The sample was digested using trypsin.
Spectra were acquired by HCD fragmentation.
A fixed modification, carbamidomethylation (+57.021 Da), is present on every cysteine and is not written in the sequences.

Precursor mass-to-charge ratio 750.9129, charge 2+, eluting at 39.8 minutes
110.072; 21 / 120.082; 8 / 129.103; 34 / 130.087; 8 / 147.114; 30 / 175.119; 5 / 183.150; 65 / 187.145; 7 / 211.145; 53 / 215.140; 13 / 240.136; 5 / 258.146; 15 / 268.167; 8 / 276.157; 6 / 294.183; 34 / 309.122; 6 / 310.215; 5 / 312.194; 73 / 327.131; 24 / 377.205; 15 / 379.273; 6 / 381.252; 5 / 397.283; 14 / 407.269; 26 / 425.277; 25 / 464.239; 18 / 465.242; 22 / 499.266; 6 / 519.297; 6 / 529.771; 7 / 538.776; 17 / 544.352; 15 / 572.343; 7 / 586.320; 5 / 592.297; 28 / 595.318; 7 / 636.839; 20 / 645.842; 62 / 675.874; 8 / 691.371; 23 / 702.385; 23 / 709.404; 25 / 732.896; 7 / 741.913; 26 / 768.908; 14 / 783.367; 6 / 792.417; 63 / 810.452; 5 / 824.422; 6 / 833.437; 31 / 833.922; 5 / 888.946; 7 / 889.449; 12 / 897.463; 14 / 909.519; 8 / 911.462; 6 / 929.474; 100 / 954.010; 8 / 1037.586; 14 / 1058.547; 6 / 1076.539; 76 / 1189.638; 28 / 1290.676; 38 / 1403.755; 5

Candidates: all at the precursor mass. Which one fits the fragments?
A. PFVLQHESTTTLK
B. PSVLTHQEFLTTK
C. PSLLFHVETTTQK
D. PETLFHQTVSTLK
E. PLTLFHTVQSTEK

Answer: E
Match counts for b and y ions: 3 for A, 3 for B, 3 for C, 3 for D and 26 for E.

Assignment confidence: 99%
Identified fragments: 110.072: Imm-H, 120.082: Imm-F, 129.103: y1-18, 130.087: y1-17, 147.114: y1, 183.150: a2, 187.145: internal LT-28, 211.145: b2, 215.140: internal LT, 258.146: y2-18, 276.157: y2, 294.183: b3-18, 312.194: b3, 377.205: y3, 397.283: a4, 407.269: b4-18, 425.277: b4, 464.239: y4, 465.242: y8^2+, 499.266: internal TLFH, 519.297: b9^2+, 529.771: y9-18^2+, 538.776: y9^2+, 544.352: a5, 572.343: b5, 592.297: y5, 595.318: y10^2+, 636.839: y11-18^2+, 645.842: y11^2+, 691.371: y6, 702.385: y12^2+, 709.404: b6, 741.913: p-18^2+, 792.417: y7, 810.452: b7, 909.519: b8, 911.462: y8-18, 929.474: y8, 1037.586: b9, 1076.539: y9, 1189.638: y10, 1290.676: y11, 1403.755: y12